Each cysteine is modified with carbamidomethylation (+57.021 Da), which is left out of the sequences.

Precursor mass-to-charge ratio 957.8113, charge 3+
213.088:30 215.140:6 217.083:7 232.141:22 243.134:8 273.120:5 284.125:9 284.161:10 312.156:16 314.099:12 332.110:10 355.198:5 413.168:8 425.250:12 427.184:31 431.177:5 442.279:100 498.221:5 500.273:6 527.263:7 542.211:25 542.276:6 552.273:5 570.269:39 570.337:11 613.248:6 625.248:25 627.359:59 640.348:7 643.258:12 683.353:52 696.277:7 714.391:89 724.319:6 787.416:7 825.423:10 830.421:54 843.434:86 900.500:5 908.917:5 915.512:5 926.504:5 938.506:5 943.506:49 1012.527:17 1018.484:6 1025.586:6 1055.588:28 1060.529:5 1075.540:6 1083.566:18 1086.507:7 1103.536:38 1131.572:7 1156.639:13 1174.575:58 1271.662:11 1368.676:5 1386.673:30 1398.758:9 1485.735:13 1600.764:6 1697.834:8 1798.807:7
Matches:
- (carb)-IFEHIFLCAPDVDDTVLESGQPLGR (85%)
- something unlisted (15%)
Modified residues: carbamylation on the N-terminus; Elemental formula: C127H195N33O41S; Mass error: +7.4 ppm; Cleavages seen: 16 of 24; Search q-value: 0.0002; Observed mass: 2870.412 Da
Fragment assignments:
213.088 30 PD internal
215.140 6 LE-CO internal
217.083 7 DT internal
232.141 22 y_2
243.134 8 LE internal
273.120 5 SGQ internal
284.125 9 APD internal
284.161 10 unknown
312.156 16 PDV internal
314.099 12 DDT-H2O internal
332.110 10 DDT internal
355.198 5 unknown
413.168 8 unknown
425.250 12 y_4-NH3
427.184 31 PDVD internal
431.177 5 VDDT internal
442.279 100 y_4
498.221 5 unknown
500.273 6 unknown
527.263 7 FEHI internal
542.211 25 PDVDD internal
542.276 6 a_4
552.273 5 b_8²⁺
570.269 39 b_4
570.337 11 y_5
613.248 6 unknown
625.248 25 unknown
627.359 59 y_6
640.348 7 unknown
643.258 12 PDVDDT internal
683.353 52 b_5
696.277 7 unknown
714.391 89 y_7
724.319 6 unknown
787.416 7 unknown
825.423 10 y_8-H2O
830.421 54 b_6
843.434 86 y_8
900.500 5 unknown
908.917 5 b_15²⁺
915.512 5 a_7
926.504 5 unknown
938.506 5 y_9-H2O
943.506 49 b_7
1012.527 17 unknown
1018.484 6 unknown
1025.586 6 unknown
1055.588 28 y_10
1060.529 5 unknown
1075.540 6 a_8
1083.566 18 unknown
1086.507 7 unknown
1103.536 38 b_8
1131.572 7 unknown
1156.639 13 y_11
1174.575 58 b_9
1271.662 11 y_12
1368.676 5 y_13-H2O
1386.673 30 unknown
1398.758 9 unknown
1485.735 13 b_12
1600.764 6 b_13
1697.834 8 y_16
1798.807 7 b_15-H2O

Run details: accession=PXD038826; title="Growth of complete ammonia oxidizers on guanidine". Sample species: Candidatus Nitrospira inopinata. Cleaved with trypsin. The spectra come from Q Exactive HF, and fragmentation was by HCD.